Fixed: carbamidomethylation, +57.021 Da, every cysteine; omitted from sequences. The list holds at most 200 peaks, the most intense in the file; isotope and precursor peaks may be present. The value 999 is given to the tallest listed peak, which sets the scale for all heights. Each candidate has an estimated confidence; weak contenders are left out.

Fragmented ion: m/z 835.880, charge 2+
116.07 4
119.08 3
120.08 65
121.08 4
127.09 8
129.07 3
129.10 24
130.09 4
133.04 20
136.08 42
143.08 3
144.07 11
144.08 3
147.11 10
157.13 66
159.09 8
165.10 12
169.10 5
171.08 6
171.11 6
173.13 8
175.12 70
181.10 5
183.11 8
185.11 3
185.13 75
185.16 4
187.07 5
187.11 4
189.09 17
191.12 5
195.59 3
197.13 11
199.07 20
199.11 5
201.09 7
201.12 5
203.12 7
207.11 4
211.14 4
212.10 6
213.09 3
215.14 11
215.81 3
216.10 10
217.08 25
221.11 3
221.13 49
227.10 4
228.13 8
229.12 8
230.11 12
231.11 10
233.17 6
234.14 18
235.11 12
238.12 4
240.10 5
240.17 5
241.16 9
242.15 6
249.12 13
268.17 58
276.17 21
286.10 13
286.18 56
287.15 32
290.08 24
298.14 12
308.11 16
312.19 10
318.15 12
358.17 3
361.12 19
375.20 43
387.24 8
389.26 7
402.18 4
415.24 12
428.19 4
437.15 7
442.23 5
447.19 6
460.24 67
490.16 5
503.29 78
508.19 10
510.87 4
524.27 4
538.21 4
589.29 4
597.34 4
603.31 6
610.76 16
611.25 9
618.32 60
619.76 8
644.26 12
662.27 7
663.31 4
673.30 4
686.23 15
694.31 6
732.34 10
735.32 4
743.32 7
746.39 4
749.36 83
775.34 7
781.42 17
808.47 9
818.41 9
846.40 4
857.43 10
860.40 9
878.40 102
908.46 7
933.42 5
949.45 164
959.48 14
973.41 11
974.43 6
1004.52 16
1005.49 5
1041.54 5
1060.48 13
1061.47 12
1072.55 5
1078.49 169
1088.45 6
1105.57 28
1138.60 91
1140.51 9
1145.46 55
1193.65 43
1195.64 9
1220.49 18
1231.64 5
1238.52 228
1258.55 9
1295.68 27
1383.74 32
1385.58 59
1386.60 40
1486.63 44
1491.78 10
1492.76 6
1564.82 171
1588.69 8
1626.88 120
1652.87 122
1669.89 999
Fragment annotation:
ion	m/z
y10	1238.52
y9	1078.49
y8	949.45
y7	878.40
y6	749.36
y4	503.29
b2	185.13
y1	175.12
a2	157.13
Imm-F	120.08
y5	618.32
y11	1385.58
b3-H2O	268.17
b3	286.18
y12	1486.63
y2	276.17
Imm-C(cam)	133.04
int. CEA	361.12
y10-H2O²⁺	610.76
y9-H2O	1060.48
b4-H2O	415.24
y9-NH3	1061.47
y6-NH3	732.34
int. FCEA	508.19
y7-H2O	860.40
y10²⁺	619.76
int. FCE	437.15
b7-H2O	775.34
y3	389.26
int. CEAE	490.16
Imm-F+i	121.08
Possible peptides:
* ALTFCEAEMDNLTR, 0.99
Molecular formula: C69H111N19O25S2
Calculated mass: 1669.7440 Da
Matched intensity: 36%
Neutral mass: 1669.745 Da

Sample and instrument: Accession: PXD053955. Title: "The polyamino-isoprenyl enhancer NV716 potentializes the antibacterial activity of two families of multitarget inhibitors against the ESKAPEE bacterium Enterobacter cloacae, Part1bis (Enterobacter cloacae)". Derived from Enterobacter cloacae. Conditions of this sample: strain: ATCC 23355; material: cell lysate; extract: streptavidin enrichment of click-labelled proteins. Proteins were subjected to digestion with trypsin. The peptides were measured on Q Exactive Plus. Note that fragments of known charge are reported as if singly charged.